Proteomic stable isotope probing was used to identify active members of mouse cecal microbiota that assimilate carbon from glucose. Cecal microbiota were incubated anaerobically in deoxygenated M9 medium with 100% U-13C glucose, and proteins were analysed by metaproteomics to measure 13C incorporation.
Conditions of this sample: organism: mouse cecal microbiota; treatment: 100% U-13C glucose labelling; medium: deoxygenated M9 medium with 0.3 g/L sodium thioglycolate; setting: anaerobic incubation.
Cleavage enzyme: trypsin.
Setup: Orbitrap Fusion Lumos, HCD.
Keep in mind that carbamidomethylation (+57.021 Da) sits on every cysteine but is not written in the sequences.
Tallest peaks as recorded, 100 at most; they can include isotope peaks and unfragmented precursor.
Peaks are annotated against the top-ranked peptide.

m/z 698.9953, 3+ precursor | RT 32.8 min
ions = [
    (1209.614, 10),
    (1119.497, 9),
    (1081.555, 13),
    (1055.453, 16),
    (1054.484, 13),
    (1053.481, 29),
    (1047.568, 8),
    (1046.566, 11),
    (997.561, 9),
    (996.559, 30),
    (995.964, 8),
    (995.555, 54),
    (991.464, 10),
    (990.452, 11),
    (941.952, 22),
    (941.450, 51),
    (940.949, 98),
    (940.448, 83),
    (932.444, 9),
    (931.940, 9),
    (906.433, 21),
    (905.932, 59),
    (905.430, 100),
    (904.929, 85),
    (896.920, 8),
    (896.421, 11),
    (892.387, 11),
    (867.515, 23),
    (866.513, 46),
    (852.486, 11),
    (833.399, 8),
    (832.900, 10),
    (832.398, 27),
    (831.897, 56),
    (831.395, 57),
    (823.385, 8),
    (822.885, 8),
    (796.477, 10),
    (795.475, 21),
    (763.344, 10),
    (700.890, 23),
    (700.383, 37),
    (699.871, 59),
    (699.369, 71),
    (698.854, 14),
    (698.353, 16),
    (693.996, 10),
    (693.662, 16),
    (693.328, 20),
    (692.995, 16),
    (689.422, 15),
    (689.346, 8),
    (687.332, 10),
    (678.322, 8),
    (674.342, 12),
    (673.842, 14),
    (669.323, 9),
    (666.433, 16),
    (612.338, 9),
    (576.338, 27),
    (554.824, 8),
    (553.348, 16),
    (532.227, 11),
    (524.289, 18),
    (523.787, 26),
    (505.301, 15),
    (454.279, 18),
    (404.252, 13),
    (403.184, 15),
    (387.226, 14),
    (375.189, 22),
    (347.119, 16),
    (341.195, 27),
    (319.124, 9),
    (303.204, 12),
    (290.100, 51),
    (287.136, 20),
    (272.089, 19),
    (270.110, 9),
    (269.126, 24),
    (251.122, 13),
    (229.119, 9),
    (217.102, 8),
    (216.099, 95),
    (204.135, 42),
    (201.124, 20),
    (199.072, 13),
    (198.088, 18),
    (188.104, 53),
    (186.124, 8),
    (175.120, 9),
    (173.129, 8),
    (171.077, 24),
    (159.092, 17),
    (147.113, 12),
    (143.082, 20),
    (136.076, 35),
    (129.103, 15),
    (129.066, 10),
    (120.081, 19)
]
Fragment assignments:
- y1, 147.113
- y2, 204.135
- y3, 303.204
- y4, 404.252
- y5, 505.301
- y6, 576.338
- y7, 689.422
- y8, 852.486
- y10, 1081.555
- y11, 1209.614
- y12²⁺, 673.842
- y15²⁺, 831.395
- y16²⁺, 904.929
- y17²⁺, 940.448
- b2, 216.099
- b3, 287.136
- y1-H2O, 129.103
- y2-H2O, 186.124
- y4-NH3, 387.226
- y15-NH3²⁺, 822.885
- y16-NH3²⁺, 896.421
- y17-NH3²⁺, 931.940
- b2-H2O, 198.088
- b2-NH3, 199.072
- b3-H2O, 269.126
- b3-NH3, 270.110
- a2, 188.104
- parent-H2O³⁺, 692.995
- TV-CO internal, 173.129
- TV internal, 201.124
- imm. F, 120.081
- imm. Y, 136.076
- b2 M+1, 217.102
- y12²⁺ M+1, 674.342
- parent-H2O³⁺ M+1, 693.328
- parent-H2O³⁺ M+2, 693.662
- parent-H2O³⁺ M+3, 693.996
- y15-NH3²⁺ M+1, 823.385
- y15²⁺ M+1, 831.897
- y15²⁺ M+2, 832.398
- y15²⁺ M+3, 832.900
- y16-NH3²⁺ M+1, 896.920
- y16²⁺ M+1, 905.430
- y16²⁺ M+2, 905.932
- y16²⁺ M+3, 906.433
- y17-NH3²⁺ M+1, 932.444
- y17²⁺ M+1, 940.949
- y17²⁺ M+2, 941.450
- y17²⁺ M+3, 941.952
Potential peptides:
1) NTAFGEEHQNDYLATTVGK	0.99
Modified residues: none; Formula: C90H135N25O33; Monoisotopic mass: 2093.9654 Da; Precursor error: -0.6 ppm; Matched intensity: 58%; Bond coverage: 14 of 18; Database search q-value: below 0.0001; Observed mass: 2093.964 Da
Probably co-isolated: SSDIEAELVIHGK (2+), giving b3 290.100, y3 341.195, b4 403.184, y4 454.279, b5 532.227, y5 553.348, y6 666.433, y7 795.475, y8 866.513, y9 995.555